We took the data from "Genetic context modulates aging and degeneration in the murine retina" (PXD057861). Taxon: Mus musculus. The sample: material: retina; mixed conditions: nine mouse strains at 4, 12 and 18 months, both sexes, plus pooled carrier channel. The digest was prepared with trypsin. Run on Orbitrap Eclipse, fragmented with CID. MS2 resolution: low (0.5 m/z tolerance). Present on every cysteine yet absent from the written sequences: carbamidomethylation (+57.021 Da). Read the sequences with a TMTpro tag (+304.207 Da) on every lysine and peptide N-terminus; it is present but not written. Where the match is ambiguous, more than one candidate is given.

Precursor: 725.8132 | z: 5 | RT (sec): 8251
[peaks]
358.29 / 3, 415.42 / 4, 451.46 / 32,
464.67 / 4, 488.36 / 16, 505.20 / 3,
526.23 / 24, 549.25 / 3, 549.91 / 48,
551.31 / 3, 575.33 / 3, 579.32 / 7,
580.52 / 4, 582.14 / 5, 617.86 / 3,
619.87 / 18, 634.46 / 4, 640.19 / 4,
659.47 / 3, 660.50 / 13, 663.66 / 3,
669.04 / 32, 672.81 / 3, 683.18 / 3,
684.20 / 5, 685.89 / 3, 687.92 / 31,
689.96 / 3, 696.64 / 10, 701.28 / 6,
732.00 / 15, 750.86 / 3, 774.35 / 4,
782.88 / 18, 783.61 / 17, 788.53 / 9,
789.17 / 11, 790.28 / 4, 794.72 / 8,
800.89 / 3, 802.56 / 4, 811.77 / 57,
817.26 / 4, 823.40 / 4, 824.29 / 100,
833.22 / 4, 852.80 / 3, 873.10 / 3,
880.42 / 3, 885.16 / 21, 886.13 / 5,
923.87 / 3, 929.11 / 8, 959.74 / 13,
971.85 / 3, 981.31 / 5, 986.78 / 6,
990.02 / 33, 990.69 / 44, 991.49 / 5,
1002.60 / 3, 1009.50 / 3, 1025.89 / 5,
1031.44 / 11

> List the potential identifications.
KPLDDTLALAPLFGPPLESAFDEQK
Match confidence: 0.99

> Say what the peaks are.
- b10(2+), 824.29
- y12(2+), 811.77
- y15(2+), 990.02
- y1, 451.46
- y13(2+), 885.16
- y11(2+), 782.88
- b8(2+), 732.00
- b14(2+), 1031.44
- b7(2+), 696.64
- b9(2+), 788.53
- b12(2+), 929.11
- y2, 579.32
- y4, 823.40

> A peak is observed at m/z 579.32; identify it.
The peak at m/z 579.32 is y2: the last 2 residues (QK), charge 1+.